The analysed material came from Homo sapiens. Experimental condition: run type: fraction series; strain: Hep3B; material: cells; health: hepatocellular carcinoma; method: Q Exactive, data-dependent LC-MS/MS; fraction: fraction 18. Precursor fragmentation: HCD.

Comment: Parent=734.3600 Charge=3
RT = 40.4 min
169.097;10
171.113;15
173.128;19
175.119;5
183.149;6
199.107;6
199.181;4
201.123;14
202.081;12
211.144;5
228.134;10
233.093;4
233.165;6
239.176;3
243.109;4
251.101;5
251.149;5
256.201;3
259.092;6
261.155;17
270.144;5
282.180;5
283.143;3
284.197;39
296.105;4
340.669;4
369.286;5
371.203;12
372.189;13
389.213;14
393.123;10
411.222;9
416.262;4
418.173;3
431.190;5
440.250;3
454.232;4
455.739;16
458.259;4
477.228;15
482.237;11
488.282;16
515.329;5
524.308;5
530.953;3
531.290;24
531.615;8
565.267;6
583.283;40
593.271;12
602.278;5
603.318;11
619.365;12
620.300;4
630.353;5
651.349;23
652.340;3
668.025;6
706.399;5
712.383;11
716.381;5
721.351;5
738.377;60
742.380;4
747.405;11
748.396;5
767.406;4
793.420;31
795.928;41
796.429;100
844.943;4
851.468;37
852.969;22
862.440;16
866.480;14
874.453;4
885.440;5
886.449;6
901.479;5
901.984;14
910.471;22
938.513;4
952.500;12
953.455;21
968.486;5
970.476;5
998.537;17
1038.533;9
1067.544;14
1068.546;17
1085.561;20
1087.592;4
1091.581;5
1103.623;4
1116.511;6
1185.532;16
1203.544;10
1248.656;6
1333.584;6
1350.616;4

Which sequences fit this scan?
SGSHLTPLC(+57.02)YSFISYVQNK - 0.99

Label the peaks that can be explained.
261.155,y2
389.213,y3
488.282,y4
651.349,y5
738.377,y6
851.468,y7
998.537,y8
1085.561,y9
482.237,b5
583.283,b6
340.669,b7++
793.420,b8
953.455,b9
477.228,b9++
1116.511,b10
1203.544,b11
602.278,b11++
1350.616,b12
371.203,y3-H2O
372.189,y3-NH3
721.351,y6-NH3
1067.544,y9-H2O
1068.546,y9-NH3
565.267,b6-H2O
283.143,b6-H2O++
1185.532,b11-H2O
593.271,b11-H2O++

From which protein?
Fanconi anemia group I protein (FANCI, Q9NVI1), residues 1201 to 1219.

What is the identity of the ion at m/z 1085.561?
The peak at m/z 1085.561 is assigned to y9, which represents the last 9 residues (SFISYVQNK), charge 1+.

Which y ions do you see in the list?
y2, y3, y4, y5, y6, y7, y8 and y9.

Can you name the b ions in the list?
b5, b6, b7, b8, b9, b10, b11 and b12.